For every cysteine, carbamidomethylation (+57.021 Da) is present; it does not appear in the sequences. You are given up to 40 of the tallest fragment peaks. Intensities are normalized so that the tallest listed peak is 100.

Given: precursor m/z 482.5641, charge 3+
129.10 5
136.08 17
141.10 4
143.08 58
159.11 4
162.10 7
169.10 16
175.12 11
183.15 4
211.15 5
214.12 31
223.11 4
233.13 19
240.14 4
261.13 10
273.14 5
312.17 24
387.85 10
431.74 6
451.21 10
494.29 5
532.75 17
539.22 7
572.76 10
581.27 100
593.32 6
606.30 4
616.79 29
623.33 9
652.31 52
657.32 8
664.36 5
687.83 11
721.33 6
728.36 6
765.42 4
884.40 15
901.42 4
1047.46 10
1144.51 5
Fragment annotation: 175.12 y1; 494.29 y3; 623.33 y4; 312.17 y4++; 901.42 y6; 451.21 y6++; 532.75 y7++; 581.27 y8++; 616.79 y9++; 652.31 y10++; 687.83 y11++; 143.08 b2; 214.12 b3; 606.30 y4-NH3; 721.33 y5-NH3; 884.40 y6-NH3; 1047.46 y7-NH3; 1144.51 y8-NH3; 572.76 y8-NH3++; 141.10 internal-AP-CO; 169.10 internal-AP; 233.13 internal-PY-CO; 240.14 internal-AAP; 261.13 internal-PY; 539.22 internal-PYYD; 136.08 imm(Y)
Assignment: AAAAPYYDERYR
Posterior probability: 99%
Mods: none
Elemental formula: C65H92N18O20
Share of listed intensity explained: 86%
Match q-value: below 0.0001
Source protein: Cleavage and polyadenylation specificity factor subunit 6 (LOC113500207, A0A7E5W943)
Residues: 712-723
Order not fixed by the main ion series: Y7-D8, R10-Y11

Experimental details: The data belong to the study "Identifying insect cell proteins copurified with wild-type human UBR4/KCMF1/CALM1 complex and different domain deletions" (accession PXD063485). The sample was obtained from Trichoplusia ni. Sample details: strain: High Five cells; material: purified recombinant human UBR4/KCMF1/CALM1 complex with copurified insect proteins; extract: HisTrap affinity and size-exclusion purification. The enzyme used for digestion was trypsin. Instrument used: Orbitrap Exploris 480. Fragmentation used: HCD.